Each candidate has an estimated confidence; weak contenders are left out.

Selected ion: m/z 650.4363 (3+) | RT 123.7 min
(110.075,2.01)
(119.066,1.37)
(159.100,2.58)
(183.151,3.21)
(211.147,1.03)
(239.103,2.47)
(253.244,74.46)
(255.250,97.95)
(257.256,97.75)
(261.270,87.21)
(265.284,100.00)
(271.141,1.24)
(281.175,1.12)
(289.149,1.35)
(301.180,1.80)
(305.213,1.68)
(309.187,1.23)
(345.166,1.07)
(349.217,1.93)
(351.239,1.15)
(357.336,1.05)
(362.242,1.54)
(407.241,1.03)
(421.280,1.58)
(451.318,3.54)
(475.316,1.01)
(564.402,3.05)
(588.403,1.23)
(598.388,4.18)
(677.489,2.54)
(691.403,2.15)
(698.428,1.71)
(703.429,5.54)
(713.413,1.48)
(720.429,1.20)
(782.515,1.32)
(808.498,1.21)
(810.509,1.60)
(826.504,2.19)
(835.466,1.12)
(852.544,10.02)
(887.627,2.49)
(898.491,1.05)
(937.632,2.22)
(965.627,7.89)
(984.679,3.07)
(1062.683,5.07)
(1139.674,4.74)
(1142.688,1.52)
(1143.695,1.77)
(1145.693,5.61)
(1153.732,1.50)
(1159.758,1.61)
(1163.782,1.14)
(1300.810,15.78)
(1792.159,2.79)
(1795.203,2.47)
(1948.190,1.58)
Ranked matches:
1. [TMTpro]-K[TMTpro]DLPPLLLK[TMTpro], 90%
Mass error: -1.8 ppm | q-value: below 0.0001 | Species: Cricetulus griseus | Stretches of unproven order: K1-D2, P5-L6
Annotation: tag ion 305.213, y1+ 451.318, y2+ 564.402, y8-NH3++ 598.388, y3+ 677.489, b2+ 852.544, y5+ 887.627, a3+ 937.632, b3+ 965.627, y6+ 984.679, b4+ 1062.683

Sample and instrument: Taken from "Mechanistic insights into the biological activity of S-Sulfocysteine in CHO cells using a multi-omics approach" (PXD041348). Species: Cricetulus griseus. Proteins were digested with trypsin. Acquisition was done on timsTOF Pro.